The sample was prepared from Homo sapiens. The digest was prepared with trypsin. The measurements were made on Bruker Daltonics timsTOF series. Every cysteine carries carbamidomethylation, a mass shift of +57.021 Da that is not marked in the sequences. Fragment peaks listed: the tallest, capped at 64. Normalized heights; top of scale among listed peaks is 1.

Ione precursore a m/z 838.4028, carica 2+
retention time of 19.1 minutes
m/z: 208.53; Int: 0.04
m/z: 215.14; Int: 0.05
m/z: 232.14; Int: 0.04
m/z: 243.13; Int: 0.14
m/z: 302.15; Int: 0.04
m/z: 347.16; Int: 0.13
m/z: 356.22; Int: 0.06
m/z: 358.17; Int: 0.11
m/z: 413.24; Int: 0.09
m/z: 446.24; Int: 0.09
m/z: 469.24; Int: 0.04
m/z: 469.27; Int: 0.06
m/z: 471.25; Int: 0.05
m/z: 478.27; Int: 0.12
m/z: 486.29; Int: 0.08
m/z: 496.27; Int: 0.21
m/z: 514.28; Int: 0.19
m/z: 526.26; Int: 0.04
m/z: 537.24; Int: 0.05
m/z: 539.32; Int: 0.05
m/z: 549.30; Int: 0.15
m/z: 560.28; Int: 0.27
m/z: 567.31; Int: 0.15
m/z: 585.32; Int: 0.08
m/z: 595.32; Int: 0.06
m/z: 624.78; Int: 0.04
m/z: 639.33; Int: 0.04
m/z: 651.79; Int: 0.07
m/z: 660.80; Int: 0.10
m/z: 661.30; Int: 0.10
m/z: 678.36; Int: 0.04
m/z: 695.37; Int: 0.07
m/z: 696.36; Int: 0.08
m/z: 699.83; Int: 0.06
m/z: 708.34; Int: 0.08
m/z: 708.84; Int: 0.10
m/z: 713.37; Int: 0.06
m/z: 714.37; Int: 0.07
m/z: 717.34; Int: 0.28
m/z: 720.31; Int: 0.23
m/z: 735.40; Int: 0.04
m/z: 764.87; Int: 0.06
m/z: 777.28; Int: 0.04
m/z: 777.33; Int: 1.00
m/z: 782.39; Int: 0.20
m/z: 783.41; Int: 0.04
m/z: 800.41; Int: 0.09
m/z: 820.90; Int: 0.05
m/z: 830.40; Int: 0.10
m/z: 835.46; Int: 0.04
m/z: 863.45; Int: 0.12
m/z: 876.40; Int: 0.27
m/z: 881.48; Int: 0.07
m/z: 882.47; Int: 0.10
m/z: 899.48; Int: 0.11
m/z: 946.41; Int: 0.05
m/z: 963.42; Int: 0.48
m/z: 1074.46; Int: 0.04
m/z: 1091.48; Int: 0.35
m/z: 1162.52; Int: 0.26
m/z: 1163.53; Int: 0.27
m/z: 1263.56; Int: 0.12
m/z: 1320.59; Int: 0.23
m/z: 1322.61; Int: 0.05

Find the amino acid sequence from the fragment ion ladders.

For the precursor at m/z 838.4028 in charge state 2+, the neutral mass is 1674.791 Da.

The y-ion series, read from the C-terminus, with a start of 19.018 (water plus a proton):
y2 232.14: +213.12 = maybe G + R, or N + V; order not shown
y3 347.16: +115.02 = D
y4 446.24: +99.08 = V
y5 560.28: +114.04 = N
y6 720.31: +160.03 = C(+57.02)
y7 777.33: +57.02 = G
y8 876.40: +99.07 = V
y9 963.42: +87.02 = S
y10 1091.48: +128.06 = Q
y11 1162.52: +71.04 = A
y12 1263.56: +101.04 = T
y13 1320.59: +57.03 = G
Step from the final y ion to the whole peptide (MH+): 355.21 = an unread stretch

b series, N-terminal residue first, counted from a proton (1.007):
b2 243.13: +242.12 = maybe E + L/I, or K + N; order not shown
b3 356.22: +113.09 = L/I
b4 413.24: +57.02 = G
b5 514.28: +101.04 = T
b6 585.32: +71.04 = A
b7 713.37: +128.05 = Q
b8 800.41: +87.04 = S
b9 899.48: +99.07 = V

These singly charged ions give only part of the sequence: {242.12}LGTAQSVGCNVD{213.12}. Each L may be isoleucine.

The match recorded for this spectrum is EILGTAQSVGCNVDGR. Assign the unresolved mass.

EI weighs 242.127, for the gap of 242.12.
GR weighs 213.123, for the gap of 213.12.
Calculated mass 1674.800 Da; observed 1674.791 Da.

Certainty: very high
Peaks accounted for: 777.33 is y7; 963.42 is y9; 1091.48 is y10; 717.34 is y14 2+; 560.28 is y5; 876.40 is y8; 1163.53 is y11 M+1; 1162.52 is y11; 720.31 is y6; 1320.59 is y13; 496.27 is b5-H2O; 782.39 is b8-H2O; 514.28 is b5; 567.31 is b6-H2O; 243.13 is b2; 347.16 is y3; 1263.56 is y12; 358.17 is internal GTAQ; 899.48 is b9; 661.30 is y13 2+ M+1; 708.84 is y14-NH3 2+; 660.80 is y13 2+; 413.24 is b4; 800.41 is b8; 446.24 is y4; 708.34 is y14-H2O 2+; 696.36 is b7-NH3; 585.32 is b6; 486.29 is a5; 695.37 is b7-H2O; 881.48 is b9-H2O; 651.79 is y13-H2O 2+; 356.22 is b3; 713.37 is b7; 764.87 is y15-H2O 2+; 537.24 is y10-H2O 2+; 946.41 is y9-NH3; 215.14 is a2; 232.14 is y2; 1074.46 is y10-NH3